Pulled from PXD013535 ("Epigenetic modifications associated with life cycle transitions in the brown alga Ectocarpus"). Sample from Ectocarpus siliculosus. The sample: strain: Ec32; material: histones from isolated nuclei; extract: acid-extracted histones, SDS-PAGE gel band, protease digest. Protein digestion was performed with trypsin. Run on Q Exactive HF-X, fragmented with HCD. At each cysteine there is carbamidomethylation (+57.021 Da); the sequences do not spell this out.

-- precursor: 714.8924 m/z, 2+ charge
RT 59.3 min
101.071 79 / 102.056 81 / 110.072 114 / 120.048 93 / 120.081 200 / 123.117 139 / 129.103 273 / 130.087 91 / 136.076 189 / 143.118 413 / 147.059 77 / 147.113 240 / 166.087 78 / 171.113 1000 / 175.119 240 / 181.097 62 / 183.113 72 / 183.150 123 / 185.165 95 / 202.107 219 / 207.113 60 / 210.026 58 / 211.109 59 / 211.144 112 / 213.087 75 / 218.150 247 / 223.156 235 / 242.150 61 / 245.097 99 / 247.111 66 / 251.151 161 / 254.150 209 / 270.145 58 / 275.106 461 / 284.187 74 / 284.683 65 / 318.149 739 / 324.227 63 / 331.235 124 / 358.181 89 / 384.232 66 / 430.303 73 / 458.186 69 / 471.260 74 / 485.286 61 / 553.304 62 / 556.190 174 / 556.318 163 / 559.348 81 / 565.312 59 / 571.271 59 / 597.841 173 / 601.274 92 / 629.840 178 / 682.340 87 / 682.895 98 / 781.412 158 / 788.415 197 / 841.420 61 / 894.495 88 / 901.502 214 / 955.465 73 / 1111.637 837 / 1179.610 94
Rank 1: AVM[Oxidation]PLLNDEVIAK, almost certain, 99%
Mods: oxidation on M3 | Chemical formula: C63H109N15O20S | Mass error: +0.6 ppm | Matched intensity: 60% | Cleavages seen: 9 of 12 | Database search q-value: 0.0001 | Order not shown by the fragments: A1-V2, P4-L5, N7-D8
Peak assignments: y1+ at 147.113, y2+ at 218.150, y3+ at 331.235, y4+ at 430.303, y5+ at 559.348, y7+ at 788.415, y8+ at 901.502, y10+ at 1111.637, y10++ at 556.318, y11++ at 629.840, b2+ at 171.113, b3+ at 318.149, y1-H2O+ at 129.103, y1-NH3+ at 130.087, y11-CH4SO++ at 597.841, b3-CH4SO+ at 254.150, a2+ at 143.118, precursor-CH4SO++ at 682.895, PL-CO internal at 183.150, PL internal at 211.144, M[Oxidation]P internal at 245.097, VM[Oxidation] internal at 247.111, PLL internal at 324.227, M[Oxidation]PL internal at 358.181, NDEV internal at 458.186, PLLNDE internal at 682.340, Imm-E at 102.056